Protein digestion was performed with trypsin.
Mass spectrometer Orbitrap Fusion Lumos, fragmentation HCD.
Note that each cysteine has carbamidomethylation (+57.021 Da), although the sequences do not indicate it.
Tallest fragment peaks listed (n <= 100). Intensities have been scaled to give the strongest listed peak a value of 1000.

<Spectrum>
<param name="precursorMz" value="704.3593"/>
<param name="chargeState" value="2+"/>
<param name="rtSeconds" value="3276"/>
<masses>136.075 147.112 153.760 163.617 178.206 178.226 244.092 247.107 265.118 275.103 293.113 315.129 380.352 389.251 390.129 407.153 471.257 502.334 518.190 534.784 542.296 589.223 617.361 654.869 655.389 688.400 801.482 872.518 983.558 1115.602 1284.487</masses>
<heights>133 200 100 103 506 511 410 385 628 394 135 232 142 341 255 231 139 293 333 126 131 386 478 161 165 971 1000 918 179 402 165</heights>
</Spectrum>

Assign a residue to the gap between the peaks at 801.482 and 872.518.
Delta = 71.036; match: alanine (A) (residue mass 71.037).

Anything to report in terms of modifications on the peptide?
Yes - a diglycine remnant of ubiquitin on K10.

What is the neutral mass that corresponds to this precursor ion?
1406.704 Da, i.e. (m/z − 1.00728) × 2.

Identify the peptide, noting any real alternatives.
- EYDQALADLK(+114.04)K (prob. 0.95)

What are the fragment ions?
136.08 imm. Y | 147.11 y1 | 244.09 int(DQ) | 265.12 a2 | 275.10 b2-H2O | 293.11 b2 | 315.13 int(DQA) | 389.25 y2 | 390.13 b3-H2O | 407.15 int(YDQ) | 471.26 int(DLK(+114.04)) | 502.33 y3 | 518.19 b4-H2O | 542.30 int(ADLK(+114.04)) | 589.22 b5-H2O | 617.36 y4 | 688.40 y5 | 801.48 y6 | 872.52 y7 | 983.56 y8-NH3 | 1115.60 y9